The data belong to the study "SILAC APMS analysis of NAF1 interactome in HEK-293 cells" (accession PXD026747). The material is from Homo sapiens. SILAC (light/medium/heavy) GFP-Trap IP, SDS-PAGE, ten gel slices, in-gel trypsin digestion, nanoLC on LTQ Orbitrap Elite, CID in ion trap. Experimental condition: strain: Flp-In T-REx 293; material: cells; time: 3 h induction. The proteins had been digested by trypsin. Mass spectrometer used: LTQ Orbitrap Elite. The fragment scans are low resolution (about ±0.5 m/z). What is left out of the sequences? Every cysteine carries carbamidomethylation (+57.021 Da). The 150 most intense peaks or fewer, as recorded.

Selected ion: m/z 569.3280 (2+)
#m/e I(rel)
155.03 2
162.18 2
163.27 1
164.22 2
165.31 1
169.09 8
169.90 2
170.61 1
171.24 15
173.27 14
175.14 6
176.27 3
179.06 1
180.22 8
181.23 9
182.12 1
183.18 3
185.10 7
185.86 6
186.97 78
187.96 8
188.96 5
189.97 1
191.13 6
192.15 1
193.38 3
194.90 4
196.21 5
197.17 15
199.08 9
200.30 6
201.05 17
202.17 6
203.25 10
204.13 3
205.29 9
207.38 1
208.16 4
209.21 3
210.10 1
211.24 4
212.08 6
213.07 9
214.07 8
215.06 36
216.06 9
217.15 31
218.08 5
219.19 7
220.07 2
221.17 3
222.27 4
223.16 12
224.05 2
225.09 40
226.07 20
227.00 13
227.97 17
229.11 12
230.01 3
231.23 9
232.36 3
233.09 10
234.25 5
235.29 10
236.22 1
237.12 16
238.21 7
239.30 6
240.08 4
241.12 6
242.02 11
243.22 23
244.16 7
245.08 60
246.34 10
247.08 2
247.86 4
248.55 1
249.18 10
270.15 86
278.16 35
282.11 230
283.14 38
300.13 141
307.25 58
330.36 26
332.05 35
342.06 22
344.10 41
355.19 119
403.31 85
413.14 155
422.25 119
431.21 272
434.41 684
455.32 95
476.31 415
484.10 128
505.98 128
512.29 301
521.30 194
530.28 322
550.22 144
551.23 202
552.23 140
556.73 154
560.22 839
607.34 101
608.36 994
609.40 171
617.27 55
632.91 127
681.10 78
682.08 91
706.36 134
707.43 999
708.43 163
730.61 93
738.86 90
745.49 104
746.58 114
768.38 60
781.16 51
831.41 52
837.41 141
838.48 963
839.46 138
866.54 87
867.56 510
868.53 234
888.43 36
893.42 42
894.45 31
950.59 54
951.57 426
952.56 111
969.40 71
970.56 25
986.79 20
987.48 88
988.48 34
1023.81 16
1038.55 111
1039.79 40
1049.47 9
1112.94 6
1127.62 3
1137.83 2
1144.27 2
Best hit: VSIMVSVDGVK(+4.03) (prob. 99%)
Elemental formula: C49H84[2H]4N12O16S
Calculated monoisotopic mass: 1136.6413 Da
Intensity explained: 61%
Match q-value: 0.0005
From protein: Carboxyl-terminal PDZ ligand of neuronal nitric oxide synthase protein (NOS1AP, O75052)
Protein's organism: Homo sapiens
Residues the ladder does not order: none
Annotation:
- y7, 707.43
- y6, 608.36
- y8, 838.48
- prec-H2O++, 560.22
- y9, 951.57
- y9++, 476.31
- b5, 530.28
- b5-H2O, 512.29
- b4, 431.21
- b3-H2O, 282.11
- y5, 521.30
- y6 isotope, 609.40
- y7 isotope, 708.43
- b4-H2O, 413.14
- b3, 300.13
- y8 isotope, 839.46
- y4, 422.25
- y9 isotope, 952.56
- y10, 1038.55
- b10, 987.48
- a4, 403.31
- b2, 186.97
- b10-H2O, 969.40
- y3, 307.25
- b6, 617.27
- b8, 831.41
- b9, 888.43
- b10 isotope, 988.48
- b10-H2O isotope, 970.56